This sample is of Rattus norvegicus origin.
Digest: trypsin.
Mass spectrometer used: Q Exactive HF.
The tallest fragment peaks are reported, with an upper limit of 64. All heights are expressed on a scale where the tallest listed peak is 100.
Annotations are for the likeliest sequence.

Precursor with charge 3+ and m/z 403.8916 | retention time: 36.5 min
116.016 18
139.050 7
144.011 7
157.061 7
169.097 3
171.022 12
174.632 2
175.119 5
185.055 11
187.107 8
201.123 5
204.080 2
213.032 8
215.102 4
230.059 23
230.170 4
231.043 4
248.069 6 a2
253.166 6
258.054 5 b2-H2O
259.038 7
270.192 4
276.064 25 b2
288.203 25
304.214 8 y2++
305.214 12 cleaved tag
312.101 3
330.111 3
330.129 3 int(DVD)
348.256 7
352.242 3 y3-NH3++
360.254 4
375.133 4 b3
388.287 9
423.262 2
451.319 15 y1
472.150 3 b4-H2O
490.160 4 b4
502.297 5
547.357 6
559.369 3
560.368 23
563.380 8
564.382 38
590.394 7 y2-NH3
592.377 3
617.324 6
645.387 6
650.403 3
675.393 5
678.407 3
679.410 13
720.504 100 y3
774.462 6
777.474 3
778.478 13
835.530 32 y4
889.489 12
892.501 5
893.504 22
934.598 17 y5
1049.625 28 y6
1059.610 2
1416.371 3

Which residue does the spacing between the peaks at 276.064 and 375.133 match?
The match is valine (V): gap 99.069, residue mass 99.068.

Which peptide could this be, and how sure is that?
1. C(cam)DVDIRK(tmtpro) [99%]

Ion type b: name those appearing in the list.
b2, b3 and b4.

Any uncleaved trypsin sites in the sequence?
missed=1; after R6.

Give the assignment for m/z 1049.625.
m/z 1049.625 is assigned as y6, that is, the last 6 residues (DVDIRK), charge 1+.

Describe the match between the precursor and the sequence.
Theoretical m/z = 403.8909, thus error = +1.8 ppm.